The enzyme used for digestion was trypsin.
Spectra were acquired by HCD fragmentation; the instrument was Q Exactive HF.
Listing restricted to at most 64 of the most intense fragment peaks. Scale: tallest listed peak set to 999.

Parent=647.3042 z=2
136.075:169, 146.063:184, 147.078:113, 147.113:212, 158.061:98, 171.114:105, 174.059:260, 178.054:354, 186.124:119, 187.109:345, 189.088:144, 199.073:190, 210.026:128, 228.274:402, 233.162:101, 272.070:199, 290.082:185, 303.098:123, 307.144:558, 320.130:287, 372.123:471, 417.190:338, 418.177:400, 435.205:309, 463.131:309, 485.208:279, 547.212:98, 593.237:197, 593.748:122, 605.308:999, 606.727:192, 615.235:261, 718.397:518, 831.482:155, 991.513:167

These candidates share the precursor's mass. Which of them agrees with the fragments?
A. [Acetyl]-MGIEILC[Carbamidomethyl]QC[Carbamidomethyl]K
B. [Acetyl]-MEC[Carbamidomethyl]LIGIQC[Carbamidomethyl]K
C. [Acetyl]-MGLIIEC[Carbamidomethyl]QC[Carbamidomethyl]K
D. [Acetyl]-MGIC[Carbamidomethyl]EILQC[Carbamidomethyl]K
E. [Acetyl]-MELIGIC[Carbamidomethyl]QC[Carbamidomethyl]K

B

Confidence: confident
Peak assignments: y1 = 147.11, y2 = 307.14, y3 = 435.21, y5 = 605.31, y6 = 718.40, y7 = 831.48, y8 = 991.51, b1 = 174.06, b2 = 303.10, b3 = 463.13, y3-H2O = 417.19, y3-NH3 = 418.18, a1 = 146.06, IG internal = 171.11, EC[Carbamidomethyl]-H2O internal = 272.07, EC[Carbamidomethyl] internal = 290.08